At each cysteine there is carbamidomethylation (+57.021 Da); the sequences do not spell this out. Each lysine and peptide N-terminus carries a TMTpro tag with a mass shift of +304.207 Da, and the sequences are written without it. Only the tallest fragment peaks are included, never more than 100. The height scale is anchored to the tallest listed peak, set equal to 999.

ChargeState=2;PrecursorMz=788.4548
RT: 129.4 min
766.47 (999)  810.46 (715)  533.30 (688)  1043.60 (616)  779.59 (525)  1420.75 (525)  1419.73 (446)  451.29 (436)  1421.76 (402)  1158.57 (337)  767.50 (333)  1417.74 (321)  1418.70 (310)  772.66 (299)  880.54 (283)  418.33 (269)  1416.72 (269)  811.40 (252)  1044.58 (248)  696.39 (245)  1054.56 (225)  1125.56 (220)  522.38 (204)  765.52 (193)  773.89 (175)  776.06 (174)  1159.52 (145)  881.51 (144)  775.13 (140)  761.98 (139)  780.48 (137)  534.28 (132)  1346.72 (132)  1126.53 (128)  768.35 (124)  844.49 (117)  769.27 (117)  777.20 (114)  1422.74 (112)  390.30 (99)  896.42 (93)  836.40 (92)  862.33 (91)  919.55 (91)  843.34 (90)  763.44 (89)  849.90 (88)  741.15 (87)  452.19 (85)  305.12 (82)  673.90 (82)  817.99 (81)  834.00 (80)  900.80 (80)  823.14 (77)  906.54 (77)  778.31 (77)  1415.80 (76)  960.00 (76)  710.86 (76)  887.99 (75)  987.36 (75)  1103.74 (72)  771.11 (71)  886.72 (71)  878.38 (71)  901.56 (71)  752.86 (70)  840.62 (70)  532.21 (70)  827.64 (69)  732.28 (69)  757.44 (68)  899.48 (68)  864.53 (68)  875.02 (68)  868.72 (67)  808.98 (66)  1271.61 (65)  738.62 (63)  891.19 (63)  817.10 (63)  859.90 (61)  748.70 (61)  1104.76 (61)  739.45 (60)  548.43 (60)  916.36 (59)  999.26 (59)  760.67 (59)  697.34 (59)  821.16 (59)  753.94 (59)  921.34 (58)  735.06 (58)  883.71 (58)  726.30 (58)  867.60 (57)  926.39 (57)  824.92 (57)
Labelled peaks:
390.30: a1
418.33: b1
451.29: y1
452.19: y1 iso1
522.38: y2
533.30: b2
534.28: b2 iso1
696.39: b3
697.34: b3 iso1
766.47: y4
767.50: y4 iso1
779.59: precursor-H2O²⁺
810.46: b4
811.40: b4 iso1
880.54: y5
881.51: y5 iso1
1043.60: y6
1044.58: y6 iso1
1054.56: b6
1125.56: b7
1126.53: b7 iso1
1158.57: y7
1159.52: y7 iso1
Best hit: IDYNPFAK
Match probability: 0.99
Runners-up: n/a
Modifications: only the fixed ones; Theoretical neutral mass: 1574.8954 Da; Mass error: -0.2 ppm; Bonds covered: 6 of 7; Organism: Homo sapiens; Order not shown by the fragments: P5-F6

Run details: Derived from Homo sapiens. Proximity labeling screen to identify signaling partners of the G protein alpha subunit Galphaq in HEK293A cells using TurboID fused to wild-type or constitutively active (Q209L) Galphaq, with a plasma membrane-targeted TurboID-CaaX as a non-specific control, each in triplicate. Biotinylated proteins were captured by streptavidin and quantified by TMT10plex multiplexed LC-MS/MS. Conditions of this sample: strain: HEK293A; material: cells; extract: streptavidin pulldown of biotinylated proteins; multiplexed conditions: Galphaq(Q209L)-TurboID, Galphaq(wild type)-TurboID, TurboID-CaaX control. The digesting enzyme was trypsin. The fragmentation method was CID, and the measurements were made on Orbitrap Fusion. Fragments were measured at unit resolution, so match them within 0.5 m/z.